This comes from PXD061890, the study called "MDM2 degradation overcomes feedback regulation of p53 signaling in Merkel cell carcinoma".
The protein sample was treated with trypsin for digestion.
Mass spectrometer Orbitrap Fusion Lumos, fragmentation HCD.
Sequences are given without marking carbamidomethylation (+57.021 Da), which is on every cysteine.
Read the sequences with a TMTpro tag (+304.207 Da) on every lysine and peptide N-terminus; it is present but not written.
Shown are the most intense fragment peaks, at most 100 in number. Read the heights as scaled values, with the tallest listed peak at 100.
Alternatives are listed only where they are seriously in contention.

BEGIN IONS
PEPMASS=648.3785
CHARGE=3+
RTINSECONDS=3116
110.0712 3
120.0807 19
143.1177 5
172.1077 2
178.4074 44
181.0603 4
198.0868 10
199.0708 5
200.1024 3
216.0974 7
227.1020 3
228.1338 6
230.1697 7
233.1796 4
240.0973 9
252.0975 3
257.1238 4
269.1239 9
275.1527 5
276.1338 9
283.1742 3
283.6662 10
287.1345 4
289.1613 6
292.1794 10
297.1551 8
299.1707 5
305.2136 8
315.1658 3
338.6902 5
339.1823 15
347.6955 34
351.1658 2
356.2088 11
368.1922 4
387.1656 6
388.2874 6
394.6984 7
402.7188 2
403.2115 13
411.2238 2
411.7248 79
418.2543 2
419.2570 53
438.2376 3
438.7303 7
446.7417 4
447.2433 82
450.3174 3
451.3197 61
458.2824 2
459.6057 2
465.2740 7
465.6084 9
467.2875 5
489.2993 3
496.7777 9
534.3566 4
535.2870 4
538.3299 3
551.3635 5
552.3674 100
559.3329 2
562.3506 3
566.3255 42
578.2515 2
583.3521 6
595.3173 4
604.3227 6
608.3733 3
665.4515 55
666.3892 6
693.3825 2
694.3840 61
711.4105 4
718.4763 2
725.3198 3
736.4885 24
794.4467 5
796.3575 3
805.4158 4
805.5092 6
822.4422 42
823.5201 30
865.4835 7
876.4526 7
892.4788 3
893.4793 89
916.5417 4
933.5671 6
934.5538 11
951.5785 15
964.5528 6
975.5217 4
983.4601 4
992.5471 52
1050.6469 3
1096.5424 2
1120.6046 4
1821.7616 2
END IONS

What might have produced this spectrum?
NFQQAVQSALTK - very high, 99%

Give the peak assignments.
451.32 → y_1
552.37 → y_2
665.45 → y_3
736.49 → y_4
823.52 → y_5
951.58 → y_6
1050.65 → y_7
419.26 → b_1
566.33 → b_2
694.38 → b_3
822.44 → b_4
893.48 → b_5
992.55 → b_6
1120.60 → b_7
534.36 → y_2-H2O
718.48 → y_4-H2O
805.51 → y_5-H2O
933.57 → y_6-H2O
934.55 → y_6-NH3
467.29 → y_6-H2O^2
805.42 → b_4-NH3
876.45 → b_5-NH3
975.52 → b_6-NH3
538.33 → a_2
666.39 → a_3
794.45 → a_4
865.48 → a_5
964.55 → a_6
172.11 → QA-CO internal
198.09 → QS-H2O internal
200.10 → QA internal
216.10 → QS internal
228.13 → VQ internal
257.12 → QQ internal
269.12 → QSA-H2O internal
276.13 → FQ internal
287.13 → QSA internal
297.16 → VQS-H2O internal
299.17 → QAV internal
315.17 → VQS internal
120.08 → imm(F)
305.21 → whole tag